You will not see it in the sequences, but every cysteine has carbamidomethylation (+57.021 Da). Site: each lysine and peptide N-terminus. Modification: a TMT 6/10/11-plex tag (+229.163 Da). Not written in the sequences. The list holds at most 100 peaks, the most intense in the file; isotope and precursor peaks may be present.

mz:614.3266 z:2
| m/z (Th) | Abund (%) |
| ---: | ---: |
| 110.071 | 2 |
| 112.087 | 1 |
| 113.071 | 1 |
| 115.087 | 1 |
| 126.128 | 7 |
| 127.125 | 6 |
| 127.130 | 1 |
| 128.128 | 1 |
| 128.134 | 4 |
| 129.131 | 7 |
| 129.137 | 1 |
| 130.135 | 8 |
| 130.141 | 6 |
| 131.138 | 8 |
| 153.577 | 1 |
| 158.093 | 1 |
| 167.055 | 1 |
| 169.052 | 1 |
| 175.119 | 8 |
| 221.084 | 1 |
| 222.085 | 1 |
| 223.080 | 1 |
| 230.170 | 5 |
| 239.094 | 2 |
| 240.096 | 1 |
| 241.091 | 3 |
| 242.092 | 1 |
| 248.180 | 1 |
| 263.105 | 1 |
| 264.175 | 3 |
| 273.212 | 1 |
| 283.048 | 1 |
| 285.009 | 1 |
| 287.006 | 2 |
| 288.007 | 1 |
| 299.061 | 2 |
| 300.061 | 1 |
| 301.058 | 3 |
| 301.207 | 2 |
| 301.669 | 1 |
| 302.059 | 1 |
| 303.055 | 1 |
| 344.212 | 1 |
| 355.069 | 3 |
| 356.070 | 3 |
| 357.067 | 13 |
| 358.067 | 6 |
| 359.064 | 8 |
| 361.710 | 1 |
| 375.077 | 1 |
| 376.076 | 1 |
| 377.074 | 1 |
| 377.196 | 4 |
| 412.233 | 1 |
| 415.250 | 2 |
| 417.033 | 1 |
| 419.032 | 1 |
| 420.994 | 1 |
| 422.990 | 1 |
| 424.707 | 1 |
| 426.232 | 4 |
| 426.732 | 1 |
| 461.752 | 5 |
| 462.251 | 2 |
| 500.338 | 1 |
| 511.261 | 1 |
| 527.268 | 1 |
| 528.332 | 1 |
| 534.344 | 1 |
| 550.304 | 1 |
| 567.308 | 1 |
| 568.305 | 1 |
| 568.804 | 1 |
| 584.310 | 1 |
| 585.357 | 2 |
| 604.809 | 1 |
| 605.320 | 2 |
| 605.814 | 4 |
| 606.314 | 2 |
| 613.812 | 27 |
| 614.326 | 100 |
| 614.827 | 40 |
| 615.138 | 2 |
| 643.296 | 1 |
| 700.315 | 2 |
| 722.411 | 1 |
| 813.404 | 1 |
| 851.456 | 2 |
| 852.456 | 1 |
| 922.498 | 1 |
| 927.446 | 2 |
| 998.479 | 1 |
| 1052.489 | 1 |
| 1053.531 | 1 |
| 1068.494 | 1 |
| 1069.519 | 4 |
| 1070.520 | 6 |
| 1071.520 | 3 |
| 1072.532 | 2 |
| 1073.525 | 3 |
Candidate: ANLGHEAMR (0.99)
PTMs: only the fixed ones | Chemical formula: C48[13C]4H87N16[15N]O15S | Mass error: -0.5 ppm | Share of listed intensity explained: 66% | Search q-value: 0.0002 | Neutral mass: 1226.639 Da | Stretches of unproven order: none
Fragment annotation: 110.071 immonium H, 112.087 immonium R-NH3, 126.128 tag reporter, 127.125 tag reporter, 127.130 tag reporter, 128.128 tag reporter, 128.134 tag reporter, 129.131 tag reporter, 129.137 tag reporter, 130.135 tag reporter, 130.141 tag reporter, 131.138 tag reporter, 158.093 y1-NH3, 175.119 y1, 230.170 whole tag, 273.212 a1, 301.207 b1, 361.710 b5 2+, 377.196 y3, 415.250 b2, 426.232 b6 2+, 426.732 b6 2+ isotope, 461.752 b7 2+, 462.251 b7 2+ isotope, 500.338 a3, 527.268 b8 2+, 528.332 b3, 585.357 b4, 605.320 precursor-H2O 2+, 605.814 precursor-NH3 2+, 606.314 precursor-NH3 2+ isotope, 614.326 precursor 2+, 614.827 precursor 2+ isotope, 643.296 y5, 700.315 y6, 722.411 b5, 813.404 y7, 851.456 b6, 852.456 b6 isotope, 922.498 b7, 927.446 y8, 1053.531 b8

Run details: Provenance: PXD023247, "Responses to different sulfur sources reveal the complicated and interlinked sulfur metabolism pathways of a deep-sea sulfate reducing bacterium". Sampled organism(s): Oceanidesulfovibrio marinus. enzyme=trypsin. Acquisition: HCD on Q Exactive Plus.